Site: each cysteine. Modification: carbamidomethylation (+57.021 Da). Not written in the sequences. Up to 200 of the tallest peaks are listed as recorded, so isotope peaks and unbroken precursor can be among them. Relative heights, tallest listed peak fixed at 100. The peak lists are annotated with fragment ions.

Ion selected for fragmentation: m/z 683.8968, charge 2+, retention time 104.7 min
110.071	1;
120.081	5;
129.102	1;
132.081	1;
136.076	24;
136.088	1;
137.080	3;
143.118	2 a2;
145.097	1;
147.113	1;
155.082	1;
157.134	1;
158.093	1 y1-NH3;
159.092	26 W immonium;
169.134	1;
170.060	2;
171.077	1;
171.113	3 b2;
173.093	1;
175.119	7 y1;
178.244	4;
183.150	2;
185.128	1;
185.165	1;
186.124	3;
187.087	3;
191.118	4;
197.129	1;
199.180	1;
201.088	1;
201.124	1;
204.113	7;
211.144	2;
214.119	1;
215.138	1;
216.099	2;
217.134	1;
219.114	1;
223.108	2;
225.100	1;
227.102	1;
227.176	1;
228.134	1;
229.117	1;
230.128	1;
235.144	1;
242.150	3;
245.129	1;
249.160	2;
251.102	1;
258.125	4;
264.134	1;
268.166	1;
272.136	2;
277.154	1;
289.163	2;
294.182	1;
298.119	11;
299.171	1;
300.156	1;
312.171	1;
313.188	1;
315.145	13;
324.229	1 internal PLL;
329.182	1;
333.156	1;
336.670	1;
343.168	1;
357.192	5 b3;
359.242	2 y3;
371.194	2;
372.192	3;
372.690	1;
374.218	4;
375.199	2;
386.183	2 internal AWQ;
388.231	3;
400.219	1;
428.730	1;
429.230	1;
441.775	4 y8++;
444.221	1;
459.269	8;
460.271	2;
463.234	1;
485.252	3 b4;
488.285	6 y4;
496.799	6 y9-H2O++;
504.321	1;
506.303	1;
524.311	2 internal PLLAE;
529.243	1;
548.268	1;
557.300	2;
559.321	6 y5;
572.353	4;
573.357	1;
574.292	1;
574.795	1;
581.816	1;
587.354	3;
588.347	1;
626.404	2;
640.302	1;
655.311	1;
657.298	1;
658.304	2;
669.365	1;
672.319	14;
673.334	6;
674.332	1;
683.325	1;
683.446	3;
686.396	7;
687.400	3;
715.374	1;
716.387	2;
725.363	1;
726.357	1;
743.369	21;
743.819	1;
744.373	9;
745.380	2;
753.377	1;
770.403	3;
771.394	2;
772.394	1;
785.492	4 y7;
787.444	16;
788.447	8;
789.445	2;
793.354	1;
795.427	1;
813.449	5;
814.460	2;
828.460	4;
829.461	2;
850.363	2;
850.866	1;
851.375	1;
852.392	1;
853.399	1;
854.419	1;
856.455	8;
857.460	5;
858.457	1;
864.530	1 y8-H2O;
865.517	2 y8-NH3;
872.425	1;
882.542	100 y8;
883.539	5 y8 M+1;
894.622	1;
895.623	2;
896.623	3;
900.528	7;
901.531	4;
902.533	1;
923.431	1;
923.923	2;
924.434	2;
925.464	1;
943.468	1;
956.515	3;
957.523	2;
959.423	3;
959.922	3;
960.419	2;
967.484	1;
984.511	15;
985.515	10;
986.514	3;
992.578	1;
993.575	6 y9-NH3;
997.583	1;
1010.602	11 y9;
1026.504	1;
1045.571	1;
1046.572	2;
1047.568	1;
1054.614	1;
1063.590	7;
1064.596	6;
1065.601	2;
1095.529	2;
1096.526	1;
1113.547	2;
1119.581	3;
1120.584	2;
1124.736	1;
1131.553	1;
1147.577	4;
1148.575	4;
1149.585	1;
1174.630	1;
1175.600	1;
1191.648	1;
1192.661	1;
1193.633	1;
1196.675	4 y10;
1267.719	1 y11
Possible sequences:
1. VAWQPLLAELAR - 0.99
Formula: C64H103N17O16; Calculated mass: 1365.7769 Da; Backbone bonds with an ion: 9 of 11; Protein match: Riboflavin biosynthesis protein RibD (Moth_0915, Q2RK07); Species: Moorella thermoacetica; Precursor neutral mass: 1365.779 Da; Order not fixed by the main ion series: L10-A11
Likely also present: RGETLDALQYLTNLAVNR (3+, m/z 683.04): 289.163 is y2; 388.231 is y3; 444.221 is b4; 459.269 is y4; 572.353 is y5; 686.396 is y6; 743.369 is b7; 787.444 is y7; 856.455 is b8; 900.528 is y8; 984.511 is b9; 1063.590 is y9; 1147.577 is b10; 1191.648 is y10

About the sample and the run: Organism(s): Moorella thermoacetica ATCC 39073. Sample details: strain: ATCC 39073. Enzyme used for proteolysis: trypsin. Note that the data were acquired on Orbitrap Fusion Lumos with HCD fragmentation.